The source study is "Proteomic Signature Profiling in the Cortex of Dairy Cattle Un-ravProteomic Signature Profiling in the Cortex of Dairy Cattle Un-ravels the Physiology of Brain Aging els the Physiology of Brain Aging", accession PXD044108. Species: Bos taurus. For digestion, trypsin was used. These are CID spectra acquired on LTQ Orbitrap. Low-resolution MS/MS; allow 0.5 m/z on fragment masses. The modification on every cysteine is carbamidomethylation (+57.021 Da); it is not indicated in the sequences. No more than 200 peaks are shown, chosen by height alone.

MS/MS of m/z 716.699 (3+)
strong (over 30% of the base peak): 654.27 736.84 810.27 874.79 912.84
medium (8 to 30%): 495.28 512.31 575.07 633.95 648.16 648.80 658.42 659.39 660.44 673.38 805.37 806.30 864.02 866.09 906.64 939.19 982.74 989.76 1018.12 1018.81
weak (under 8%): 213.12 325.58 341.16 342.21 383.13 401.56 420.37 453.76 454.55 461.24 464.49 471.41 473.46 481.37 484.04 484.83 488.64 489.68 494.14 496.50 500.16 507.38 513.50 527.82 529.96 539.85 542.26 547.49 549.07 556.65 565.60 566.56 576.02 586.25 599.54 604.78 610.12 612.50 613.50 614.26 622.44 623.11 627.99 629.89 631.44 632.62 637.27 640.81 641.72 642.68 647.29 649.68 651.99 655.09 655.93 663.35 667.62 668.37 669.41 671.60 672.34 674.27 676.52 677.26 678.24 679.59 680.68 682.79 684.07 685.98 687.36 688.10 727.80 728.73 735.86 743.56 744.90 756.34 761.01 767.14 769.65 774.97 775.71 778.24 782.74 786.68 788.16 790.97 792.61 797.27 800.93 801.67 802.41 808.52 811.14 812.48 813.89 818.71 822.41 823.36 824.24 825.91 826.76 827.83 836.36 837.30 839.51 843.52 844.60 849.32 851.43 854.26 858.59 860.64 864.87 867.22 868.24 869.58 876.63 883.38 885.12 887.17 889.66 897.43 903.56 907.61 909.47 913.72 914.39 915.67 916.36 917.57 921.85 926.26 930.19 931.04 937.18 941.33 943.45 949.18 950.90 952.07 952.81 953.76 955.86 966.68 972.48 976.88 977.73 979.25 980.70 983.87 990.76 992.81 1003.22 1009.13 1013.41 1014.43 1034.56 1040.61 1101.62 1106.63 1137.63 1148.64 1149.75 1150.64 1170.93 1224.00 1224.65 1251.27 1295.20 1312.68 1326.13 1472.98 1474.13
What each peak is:
mz,ion
495.28,y4
512.31,b5-H2O
513.50,b5-H2O M+1
575.07,y9^2+
654.27,y16-H2O^3+
658.42,y5
673.38,y17-H2O^3+ or y17-NH3^3+
677.26,b6
678.24,b6 M+1
736.84,y12^2+ or b13-H2O^2+
805.37,y6
810.27,y13^2+
874.79,y14^2+
906.64,y7
907.61,y7 M+1
939.19,y15^2+
989.76,y16^2+
1018.12,y17^2+
1034.56,y8
1148.64,y9
Match: LGTEEFPLINQTFYPNHK
ID confidence: 0.99
Formula: C100H146N24O29
Theoretical neutral mass: 2147.0688 Da
Share of listed intensity explained: 41%
Backbone bonds with an ion: 12 of 17
Protein match: Synapsin-1 (SYN1, P17599)
Location: 239-256
Order taken from the database: P7-I9, P15-K18